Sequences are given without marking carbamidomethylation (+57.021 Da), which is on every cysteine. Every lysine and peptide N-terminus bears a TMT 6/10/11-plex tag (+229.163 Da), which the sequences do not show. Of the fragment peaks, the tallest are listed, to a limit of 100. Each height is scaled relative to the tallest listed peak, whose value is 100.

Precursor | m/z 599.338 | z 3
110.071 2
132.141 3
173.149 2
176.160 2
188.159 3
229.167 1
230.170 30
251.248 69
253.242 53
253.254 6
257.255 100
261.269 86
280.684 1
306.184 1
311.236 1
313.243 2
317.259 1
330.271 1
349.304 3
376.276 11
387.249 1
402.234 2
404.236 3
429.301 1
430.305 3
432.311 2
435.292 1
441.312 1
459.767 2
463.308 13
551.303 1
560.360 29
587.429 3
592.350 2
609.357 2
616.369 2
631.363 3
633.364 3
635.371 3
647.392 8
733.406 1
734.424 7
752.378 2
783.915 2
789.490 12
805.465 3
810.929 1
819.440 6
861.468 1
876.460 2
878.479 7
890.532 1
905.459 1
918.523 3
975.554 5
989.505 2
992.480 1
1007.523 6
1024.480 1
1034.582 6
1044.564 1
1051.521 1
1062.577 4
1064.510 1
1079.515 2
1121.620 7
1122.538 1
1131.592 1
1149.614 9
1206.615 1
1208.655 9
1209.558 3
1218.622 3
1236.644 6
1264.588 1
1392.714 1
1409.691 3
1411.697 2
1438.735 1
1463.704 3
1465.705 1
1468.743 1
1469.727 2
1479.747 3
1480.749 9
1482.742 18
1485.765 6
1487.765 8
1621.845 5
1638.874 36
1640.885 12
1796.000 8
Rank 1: KSDEGSSSPSK
Conf.: 99%
PTMs: only the fixed ones
Elemental formula: C67[13C]12H133N16[15N]3O27
Monoisotopic mass: 1794.9932 Da
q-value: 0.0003
Protein match: Lethal(2) giant larvae protein (MGAL_10B072131, A0A8B6C4P6)
Protein's organism: Mytilus galloprovincialis
Precursor neutral mass: 1794.992 Da
Stretches of unproven order: none
Fragment assignments:
ion	m/z
y1 +K	376.276
y2 +S	463.308
y3 +P	560.360
y3^2	280.684
y4 +S	647.392
y5 +S	734.424
y7 +GS	878.479
y8 +E	1007.523
y9 +D	1122.538
b1 +K	587.429
b3 +SD	789.490
b4 +E	918.523
b4^2	459.767
b5 +G	975.554
b6 +S	1062.577
b7 +S	1149.614
b8 +S	1236.644
y8-H2O	989.505
b6-H2O	1044.564
b7-H2O	1131.592
b8-H2O	1218.622
a4	890.532
a6	1034.582
a7	1121.620
a8	1208.655
p	1796.000
tag ion	230.170

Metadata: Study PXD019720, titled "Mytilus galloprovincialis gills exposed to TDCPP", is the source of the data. The material is from Mytilus galloprovincialis. Recorded for this sample: run type: fraction series; material: gills; mixed conditions: control, solvent control (acetone) and TDCPP 10 µg/L at 7 and 28 days; extract: high pH reversed-phase peptide fraction; fraction: fraction 4. The peptides result from digestion with trypsin. Tandem mass spectra were obtained on LTQ Orbitrap Elite.